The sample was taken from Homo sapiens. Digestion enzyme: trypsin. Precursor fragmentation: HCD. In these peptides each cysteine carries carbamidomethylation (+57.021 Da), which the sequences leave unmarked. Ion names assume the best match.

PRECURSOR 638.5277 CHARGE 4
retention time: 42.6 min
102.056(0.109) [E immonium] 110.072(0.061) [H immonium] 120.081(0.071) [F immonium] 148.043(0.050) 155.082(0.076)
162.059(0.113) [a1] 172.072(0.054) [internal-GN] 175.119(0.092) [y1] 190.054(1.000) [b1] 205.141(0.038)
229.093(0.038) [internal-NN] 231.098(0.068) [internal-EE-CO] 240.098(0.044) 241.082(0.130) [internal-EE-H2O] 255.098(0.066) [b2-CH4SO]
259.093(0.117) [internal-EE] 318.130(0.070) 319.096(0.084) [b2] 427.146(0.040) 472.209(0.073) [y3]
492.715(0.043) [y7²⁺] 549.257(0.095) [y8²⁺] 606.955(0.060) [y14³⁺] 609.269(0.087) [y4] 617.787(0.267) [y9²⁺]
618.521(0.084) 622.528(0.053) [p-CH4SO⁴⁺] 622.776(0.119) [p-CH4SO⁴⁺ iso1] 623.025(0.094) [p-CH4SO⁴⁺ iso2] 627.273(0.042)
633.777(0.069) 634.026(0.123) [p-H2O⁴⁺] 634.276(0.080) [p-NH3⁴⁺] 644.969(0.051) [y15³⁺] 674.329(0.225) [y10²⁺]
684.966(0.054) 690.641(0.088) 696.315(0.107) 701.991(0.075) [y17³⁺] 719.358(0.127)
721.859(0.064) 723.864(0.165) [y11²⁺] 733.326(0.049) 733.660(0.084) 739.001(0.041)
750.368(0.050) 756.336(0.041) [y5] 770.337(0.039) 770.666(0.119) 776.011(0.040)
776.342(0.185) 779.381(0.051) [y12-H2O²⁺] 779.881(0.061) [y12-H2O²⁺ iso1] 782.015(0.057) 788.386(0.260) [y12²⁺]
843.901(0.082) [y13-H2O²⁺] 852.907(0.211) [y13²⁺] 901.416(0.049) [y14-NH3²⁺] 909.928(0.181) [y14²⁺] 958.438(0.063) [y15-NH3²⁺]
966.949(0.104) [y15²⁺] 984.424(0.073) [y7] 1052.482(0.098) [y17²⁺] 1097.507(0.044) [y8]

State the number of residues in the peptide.
Residue count: 20.

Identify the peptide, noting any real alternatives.
(ac)-M(ox)EEGNNNEEVIHLNNFHCHR
How sure: 0.99

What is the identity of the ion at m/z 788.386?
Identity of m/z 788.386: y12²⁺ - the last 12 residues (EVIHLNNFHCHR), charge 2+.

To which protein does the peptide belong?
Putative protein RNF216-like (RNF216P1, Q6NUR6), residues 1 to 20; the same sequence is also encoded elsewhere (other genes: 1).

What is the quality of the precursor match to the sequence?
Using the theoretical m/z of 638.5264, one obtains an error of +2.1 ppm.

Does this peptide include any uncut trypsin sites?
The peptide contains none.